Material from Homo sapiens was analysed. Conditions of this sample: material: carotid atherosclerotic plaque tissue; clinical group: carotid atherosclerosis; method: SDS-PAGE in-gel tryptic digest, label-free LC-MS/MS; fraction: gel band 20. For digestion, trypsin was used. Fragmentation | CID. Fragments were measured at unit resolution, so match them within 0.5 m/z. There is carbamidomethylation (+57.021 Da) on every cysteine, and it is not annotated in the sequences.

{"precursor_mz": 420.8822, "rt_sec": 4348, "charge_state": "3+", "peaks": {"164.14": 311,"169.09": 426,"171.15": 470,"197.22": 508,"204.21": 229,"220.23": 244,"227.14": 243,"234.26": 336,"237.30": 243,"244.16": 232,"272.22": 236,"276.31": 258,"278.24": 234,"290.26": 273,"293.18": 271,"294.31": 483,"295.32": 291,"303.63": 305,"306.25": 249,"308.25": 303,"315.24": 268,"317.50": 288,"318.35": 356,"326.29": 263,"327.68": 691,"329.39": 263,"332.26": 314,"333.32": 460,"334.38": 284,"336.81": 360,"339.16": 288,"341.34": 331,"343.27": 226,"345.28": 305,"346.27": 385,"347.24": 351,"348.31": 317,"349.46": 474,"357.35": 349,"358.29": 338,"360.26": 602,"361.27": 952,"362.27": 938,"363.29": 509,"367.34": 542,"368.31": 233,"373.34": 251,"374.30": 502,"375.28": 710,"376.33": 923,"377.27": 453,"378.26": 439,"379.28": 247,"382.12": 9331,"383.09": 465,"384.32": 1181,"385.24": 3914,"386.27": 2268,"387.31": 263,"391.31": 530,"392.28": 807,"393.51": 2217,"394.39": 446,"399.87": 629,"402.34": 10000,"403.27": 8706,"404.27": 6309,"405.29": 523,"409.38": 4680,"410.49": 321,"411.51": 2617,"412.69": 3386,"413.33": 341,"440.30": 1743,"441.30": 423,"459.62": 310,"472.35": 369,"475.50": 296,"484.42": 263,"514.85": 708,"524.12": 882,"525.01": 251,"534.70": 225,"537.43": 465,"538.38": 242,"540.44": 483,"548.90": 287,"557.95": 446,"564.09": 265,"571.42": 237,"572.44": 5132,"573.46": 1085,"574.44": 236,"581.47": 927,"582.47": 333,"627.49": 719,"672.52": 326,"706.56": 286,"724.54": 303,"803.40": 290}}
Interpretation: VPENPPSM[Oxidation]VFK [99%]
Elemental formula: C57H89N13O17S
Monoisotopic mass: 1259.6220 Da
Error: +2.2 ppm
Explained intensity: 14%
Bonds covered: 8 of 10
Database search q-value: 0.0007
Source protein: Transgelin (TAGLN, Q01995)
Neutral mass: 1259.625 Da
Order not fixed by the main ion series: P2-E3, F10-K11
Explained peaks: 294.31 (y2 +FK), 393.51 (y3 +V), 540.44 (y4 +M[Oxidation]), 627.49 (y5 +S), 724.54 (y6 +P), 411.51 (y7^2+ +P), 581.47 (y10^2+ +PEN), 326.29 (b3 +VPE), 440.30 (b4 +N), 537.43 (b5 +P), 361.27 (b7^2+ +PS), 376.33 (y3-NH3), 524.12 (y9-H2O^2+), 394.39 (y3 isotope), 441.30 (b4 isotope)